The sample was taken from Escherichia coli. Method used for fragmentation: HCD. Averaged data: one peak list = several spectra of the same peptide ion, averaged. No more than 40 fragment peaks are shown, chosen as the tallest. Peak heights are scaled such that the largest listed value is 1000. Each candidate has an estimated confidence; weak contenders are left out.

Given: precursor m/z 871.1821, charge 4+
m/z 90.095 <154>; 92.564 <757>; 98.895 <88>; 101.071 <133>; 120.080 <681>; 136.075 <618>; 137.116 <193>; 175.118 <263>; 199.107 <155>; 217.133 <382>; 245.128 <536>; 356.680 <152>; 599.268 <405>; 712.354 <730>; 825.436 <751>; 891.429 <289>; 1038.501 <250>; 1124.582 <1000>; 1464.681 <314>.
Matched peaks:
- immonium Q, 101.071
- immonium F, 120.080
- immonium Y, 136.075
- y1, 175.118
- TP internal, 199.107
- y4-NH3++, 245.128
- b7++, 356.680
- b6, 599.268
- b7, 712.354
- b8, 825.436
- y8, 891.429
- y9, 1038.501
- b11, 1124.582
Candidates, best first:
* RGAPNCLLLADLPFMAYATPEQAFENAATVMR (60%)
* anything else (40%)